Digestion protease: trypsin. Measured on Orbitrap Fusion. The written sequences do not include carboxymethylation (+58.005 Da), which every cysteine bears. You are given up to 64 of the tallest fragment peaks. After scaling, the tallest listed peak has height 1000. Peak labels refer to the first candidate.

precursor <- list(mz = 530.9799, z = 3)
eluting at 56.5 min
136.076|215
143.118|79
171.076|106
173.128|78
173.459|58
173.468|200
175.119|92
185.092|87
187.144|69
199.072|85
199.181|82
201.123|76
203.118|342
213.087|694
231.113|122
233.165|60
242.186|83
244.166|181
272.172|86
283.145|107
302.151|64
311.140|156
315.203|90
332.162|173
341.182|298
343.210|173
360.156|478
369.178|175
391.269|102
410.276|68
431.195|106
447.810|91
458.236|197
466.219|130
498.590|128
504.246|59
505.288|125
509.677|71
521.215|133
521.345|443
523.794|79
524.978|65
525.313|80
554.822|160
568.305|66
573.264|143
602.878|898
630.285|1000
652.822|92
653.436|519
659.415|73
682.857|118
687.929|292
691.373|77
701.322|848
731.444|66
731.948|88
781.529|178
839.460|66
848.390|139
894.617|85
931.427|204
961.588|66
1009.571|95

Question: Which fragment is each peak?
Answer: 244.166 y2, 315.203 y3, 653.436 y6, 781.529 y7, 391.269 y7(2+), 894.617 y8, 447.810 y8(2+), 521.345 y9(2+), 602.878 y10(2+), 659.415 y11(2+), 687.929 y12(2+), 731.444 y13(2+), 199.072 b2-H2O, 369.178 b4-H2O, 524.978 precursor-H2O(3+), 410.276 internal-PLKA, 136.076 Y immonium, 525.313 precursor-H2O(3+) M+1, 731.948 y13(2+) M+1

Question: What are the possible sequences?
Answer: ESGLYFIKPLKAPK 0.99

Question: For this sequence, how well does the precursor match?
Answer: The m/z calculates to 530.9800, so the error is -0.2 ppm.

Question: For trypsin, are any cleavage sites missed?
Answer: Total missed: 1 (after K11).